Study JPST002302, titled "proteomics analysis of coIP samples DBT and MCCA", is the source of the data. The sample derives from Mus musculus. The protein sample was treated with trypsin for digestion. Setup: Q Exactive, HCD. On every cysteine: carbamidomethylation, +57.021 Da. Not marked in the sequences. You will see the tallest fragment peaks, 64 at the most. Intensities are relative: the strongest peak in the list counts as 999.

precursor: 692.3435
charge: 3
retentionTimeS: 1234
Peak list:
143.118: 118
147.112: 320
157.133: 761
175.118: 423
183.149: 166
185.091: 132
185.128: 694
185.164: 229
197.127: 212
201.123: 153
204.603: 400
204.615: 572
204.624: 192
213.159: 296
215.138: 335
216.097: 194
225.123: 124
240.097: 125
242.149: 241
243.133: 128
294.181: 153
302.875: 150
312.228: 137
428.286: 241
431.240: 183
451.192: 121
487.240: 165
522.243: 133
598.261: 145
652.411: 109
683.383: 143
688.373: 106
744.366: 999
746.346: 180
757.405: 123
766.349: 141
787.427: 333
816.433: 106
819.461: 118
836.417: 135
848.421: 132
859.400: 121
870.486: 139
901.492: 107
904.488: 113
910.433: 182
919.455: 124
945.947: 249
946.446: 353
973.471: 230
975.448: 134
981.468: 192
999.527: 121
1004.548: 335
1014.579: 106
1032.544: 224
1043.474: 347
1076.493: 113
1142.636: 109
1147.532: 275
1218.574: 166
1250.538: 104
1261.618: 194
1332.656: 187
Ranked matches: no confident match
Measured neutral mass: 2074.009 Da